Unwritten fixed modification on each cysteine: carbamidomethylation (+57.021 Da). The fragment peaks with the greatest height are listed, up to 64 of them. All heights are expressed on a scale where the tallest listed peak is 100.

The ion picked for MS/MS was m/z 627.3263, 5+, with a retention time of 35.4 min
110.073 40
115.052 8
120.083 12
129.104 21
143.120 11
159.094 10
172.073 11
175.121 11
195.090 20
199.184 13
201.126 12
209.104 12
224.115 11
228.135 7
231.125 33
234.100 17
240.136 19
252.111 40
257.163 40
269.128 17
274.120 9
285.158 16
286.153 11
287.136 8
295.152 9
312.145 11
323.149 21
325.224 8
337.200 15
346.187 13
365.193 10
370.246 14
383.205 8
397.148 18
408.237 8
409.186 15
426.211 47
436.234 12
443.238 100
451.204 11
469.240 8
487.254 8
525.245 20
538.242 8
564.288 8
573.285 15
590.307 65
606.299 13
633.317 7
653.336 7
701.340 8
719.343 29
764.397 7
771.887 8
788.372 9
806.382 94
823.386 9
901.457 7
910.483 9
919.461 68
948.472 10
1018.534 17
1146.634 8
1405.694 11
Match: GGGLLIGGHAQSWVEKHGSDKVLSEFPGNR
Probability correct: 0.90
Chemical formula: C138H214N42O42; Explained intensity: 71%; Bonds covered: 14 of 29; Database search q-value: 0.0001; Source protein: TRPM8 channel-associated factor 3 (LOC100358868, G1SF28); Residues: 146-175; Protein's organism: Oryctolagus cuniculus; Stretches of unproven order: L5-K16, G18-D20, G28-N29
Fragment annotation:
* 175.12 = y1
* 346.19 = y3
* 443.24 = y4
* 590.31 = y5
* 719.34 = y6
* 806.38 = y7
* 919.46 = y8
* 1018.53 = y9
* 1146.63 = y10
* 1405.69 = y13
* 469.24 = y13+++
* 771.89 = y14++
* 115.05 = b2
* 172.07 = b3
* 285.16 = b4
* 426.21 = y4-NH3
* 573.29 = y5-NH3
* 701.34 = y6-H2O
* 788.37 = y7-H2O
* 901.46 = y8-H2O
* 408.24 = b10-H2O++
* 257.16 = a4
* 195.09 = internal GH
* 201.13 = internal LS
* 209.10 = internal HA
* 228.14 = internal GGL
* 252.11 = internal GGH
* 269.13 = internal PGN
* 274.12 = internal SW
* 287.14 = internal AQS
* 323.15 = internal GGHA
* 365.19 = internal IGGH
* 397.15 = internal HGSD
* 110.07 = immonium H
* 120.08 = immonium F
* 159.09 = immonium W

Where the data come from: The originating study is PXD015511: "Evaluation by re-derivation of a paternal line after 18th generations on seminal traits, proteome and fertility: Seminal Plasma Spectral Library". The biological source of the sample is Oryctolagus cuniculus. Conditions of this sample: strain: paternal line R; material: seminal plasma; extract: 1D SDS-PAGE gel slices, in-gel trypsin digest. Cleaved with trypsin. Instrument = TripleTOF 5600.